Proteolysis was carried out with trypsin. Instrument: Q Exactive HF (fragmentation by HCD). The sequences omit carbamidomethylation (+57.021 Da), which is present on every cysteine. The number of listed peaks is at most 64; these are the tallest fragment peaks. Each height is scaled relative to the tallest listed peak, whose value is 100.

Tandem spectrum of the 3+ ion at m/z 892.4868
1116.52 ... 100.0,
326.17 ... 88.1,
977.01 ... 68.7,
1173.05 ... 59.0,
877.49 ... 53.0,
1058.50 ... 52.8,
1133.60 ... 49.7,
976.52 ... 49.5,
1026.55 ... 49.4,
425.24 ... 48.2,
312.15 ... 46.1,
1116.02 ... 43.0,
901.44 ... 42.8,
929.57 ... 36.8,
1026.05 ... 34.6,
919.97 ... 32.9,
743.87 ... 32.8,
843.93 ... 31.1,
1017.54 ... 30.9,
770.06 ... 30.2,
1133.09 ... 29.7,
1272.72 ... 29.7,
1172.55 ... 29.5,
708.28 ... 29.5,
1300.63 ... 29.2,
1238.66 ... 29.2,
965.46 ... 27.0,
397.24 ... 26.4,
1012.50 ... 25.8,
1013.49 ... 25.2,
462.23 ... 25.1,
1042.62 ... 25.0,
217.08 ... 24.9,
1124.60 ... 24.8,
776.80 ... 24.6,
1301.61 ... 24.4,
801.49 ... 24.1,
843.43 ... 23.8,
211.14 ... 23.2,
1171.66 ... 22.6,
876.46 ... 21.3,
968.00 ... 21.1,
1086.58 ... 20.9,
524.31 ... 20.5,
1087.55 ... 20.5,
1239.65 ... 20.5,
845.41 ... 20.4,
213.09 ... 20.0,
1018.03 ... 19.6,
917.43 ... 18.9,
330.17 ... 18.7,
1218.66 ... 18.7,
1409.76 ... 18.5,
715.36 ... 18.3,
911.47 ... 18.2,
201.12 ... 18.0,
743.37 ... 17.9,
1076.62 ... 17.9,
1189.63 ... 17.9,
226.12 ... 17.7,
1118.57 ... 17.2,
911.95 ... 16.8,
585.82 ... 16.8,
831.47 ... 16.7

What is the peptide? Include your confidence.
1. SIPLDVVLSNNNHTEIQEISLALR	secure

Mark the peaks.
201.12 → b2
312.15 → internal EIS-18
326.17 → internal PLD
330.17 → internal EIS
425.24 → internal PLDV
524.31 → internal PLDVV
801.49 → y7
876.46 → y15^2
911.47 → y16-17^2
919.97 → y16^2
968.00 → y17-17^2
976.52 → y17^2
977.01 → y17^2 M+1
1017.54 → y18-17^2
1026.05 → y18^2
1026.55 → y18^2 M+1
1042.62 → y9
1124.60 → y20-17^2
1133.09 → y20^2
1171.66 → y10
1189.63 → y21^2
1272.72 → y11
1409.76 → y12

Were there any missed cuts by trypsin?
None were missed.

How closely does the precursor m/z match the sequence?
+3.6 ppm, based on a calculated m/z of 892.4836.